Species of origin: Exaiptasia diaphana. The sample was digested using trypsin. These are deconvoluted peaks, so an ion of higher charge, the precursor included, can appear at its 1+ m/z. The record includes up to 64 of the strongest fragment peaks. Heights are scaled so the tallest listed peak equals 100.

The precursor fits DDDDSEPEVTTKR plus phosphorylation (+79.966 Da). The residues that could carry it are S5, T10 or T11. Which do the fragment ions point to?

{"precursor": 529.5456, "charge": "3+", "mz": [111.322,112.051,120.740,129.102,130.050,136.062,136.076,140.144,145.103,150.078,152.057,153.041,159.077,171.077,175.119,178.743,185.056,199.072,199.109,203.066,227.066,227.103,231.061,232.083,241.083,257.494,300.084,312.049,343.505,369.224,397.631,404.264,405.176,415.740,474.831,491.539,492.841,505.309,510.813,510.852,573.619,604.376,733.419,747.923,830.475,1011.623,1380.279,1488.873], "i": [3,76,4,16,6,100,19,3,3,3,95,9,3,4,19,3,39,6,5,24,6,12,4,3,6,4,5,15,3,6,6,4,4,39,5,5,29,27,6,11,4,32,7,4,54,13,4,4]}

The modification must be on S5, not on T10, to fit y(7)++ at 415.740, y(5) at 604.376 and y(7) at 830.475. The assignment to S5 agrees with y(7)++ at 415.740, y(5) at 604.376 and y(7) at 830.475, while the assignment to T11 does not. The site is S5, and the peptide is written DDDDS[Phospho]EPEVTTKR.

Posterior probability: 99%
Peak annotations:
| m/z | ion |
|---|---|
| 175.119 | y(1) |
| 203.066 | a(2) |
| 231.061 | b(2) |
| 404.264 | y(3) |
| 415.740 | y(7)++ |
| 505.309 | y(4) |
| 604.376 | y(5) |
| 733.419 | y(6) |
| 830.475 | y(7) |